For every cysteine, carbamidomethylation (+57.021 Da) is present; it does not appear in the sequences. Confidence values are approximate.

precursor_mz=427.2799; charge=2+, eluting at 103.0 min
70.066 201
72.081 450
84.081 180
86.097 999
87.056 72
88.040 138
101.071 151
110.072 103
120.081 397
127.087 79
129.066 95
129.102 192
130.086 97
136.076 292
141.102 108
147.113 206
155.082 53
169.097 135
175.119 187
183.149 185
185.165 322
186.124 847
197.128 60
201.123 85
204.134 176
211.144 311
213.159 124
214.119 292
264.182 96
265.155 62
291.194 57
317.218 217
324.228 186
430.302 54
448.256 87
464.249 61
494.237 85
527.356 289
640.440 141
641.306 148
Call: NVLPLIGK
ID confidence: high
Modifications: none
Molecular formula: C40H72N10O10
Mass error: +2.3 ppm
Intensity explained: 70%
Backbone bonds with an ion: 6 of 7
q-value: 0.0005
Source protein: RNA polymerase-associated protein CTR9 (ctr-9, Q03560)
Location: 176-183
Order not fixed by the main ion series: N1-V2
Fragment assignments: imm. P 70.066, imm. V 72.081, imm. K-NH3 84.081, imm. L/I 86.097, a1 87.056, y1-H2O 129.102, y1-NH3 130.086, y1 147.113, LP-CO internal 183.149, VL-CO internal 185.165, a2 186.124, y2 204.134, LP internal 211.144, VL internal 213.159, b2 214.119, y5²⁺ 264.182, y3 317.218, LPL internal 324.228, y4 430.302, y5 527.356, y6 640.440

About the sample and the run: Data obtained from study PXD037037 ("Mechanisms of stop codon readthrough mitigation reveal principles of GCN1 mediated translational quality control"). The study's record names Caenorhabditis elegans and Homo sapiens. The protease used was trypsin. Instrument: Q Exactive HF, HCD.